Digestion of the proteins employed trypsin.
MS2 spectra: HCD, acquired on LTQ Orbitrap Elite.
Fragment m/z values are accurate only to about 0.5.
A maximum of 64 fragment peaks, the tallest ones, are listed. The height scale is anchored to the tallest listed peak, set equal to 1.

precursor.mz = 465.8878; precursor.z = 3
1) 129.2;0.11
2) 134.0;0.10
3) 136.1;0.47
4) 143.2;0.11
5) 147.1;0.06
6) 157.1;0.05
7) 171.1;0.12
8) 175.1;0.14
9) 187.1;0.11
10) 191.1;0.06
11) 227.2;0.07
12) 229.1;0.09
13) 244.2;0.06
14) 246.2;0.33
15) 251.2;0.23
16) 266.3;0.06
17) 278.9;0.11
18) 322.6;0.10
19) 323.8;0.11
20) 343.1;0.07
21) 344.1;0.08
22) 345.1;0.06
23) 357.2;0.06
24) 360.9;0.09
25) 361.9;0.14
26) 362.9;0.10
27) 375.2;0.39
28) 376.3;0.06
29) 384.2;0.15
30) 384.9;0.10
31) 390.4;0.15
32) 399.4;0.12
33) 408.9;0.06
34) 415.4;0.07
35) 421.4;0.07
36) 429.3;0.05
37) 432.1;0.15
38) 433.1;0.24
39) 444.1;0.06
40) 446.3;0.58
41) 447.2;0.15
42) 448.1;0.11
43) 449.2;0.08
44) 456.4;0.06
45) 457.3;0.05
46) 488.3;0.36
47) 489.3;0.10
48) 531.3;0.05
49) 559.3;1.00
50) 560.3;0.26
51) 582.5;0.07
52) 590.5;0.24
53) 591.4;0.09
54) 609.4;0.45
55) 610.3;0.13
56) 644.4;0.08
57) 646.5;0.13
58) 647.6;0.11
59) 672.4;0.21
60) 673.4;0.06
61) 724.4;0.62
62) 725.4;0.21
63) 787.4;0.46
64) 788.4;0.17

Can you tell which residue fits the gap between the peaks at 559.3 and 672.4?
Spacing 113.1 -> leucine or isoleucine (L/I), residue mass 113.1.

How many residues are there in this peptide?
Peptide length = 12 residues.

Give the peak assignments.
175.1,y1
246.2,y2
375.2,y3
446.3,y4
609.4,y5
724.4,y6
244.2,b2
187.1,b3^2
488.3,b4
559.3,b5
672.4,b6
787.4,b7
157.1,y1-H2O
357.2,y3-H2O
429.3,y4-NH3
227.2,b2-NH3
531.3,a5
136.1,imm(Y)
376.3,y3 iso1
447.2,y4 iso1
489.3,b4 iso1
560.3,b5 iso1
610.3,y5 iso1
673.4,b6 iso1
725.4,y6 iso1
788.4,b7 iso1

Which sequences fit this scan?
SREDAIDYAEAR 0.99

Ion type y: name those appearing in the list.
y1, y2, y3, y4, y5 and y6.

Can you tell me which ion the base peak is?
The peak at m/z 559.3 belongs to b5, i.e. the first 5 residues (SREDA), charge 1+.

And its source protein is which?
Argininosuccinate synthase (argG, B8I1A1, Ruminiclostridium cellulolyticum), residues 152 to 163.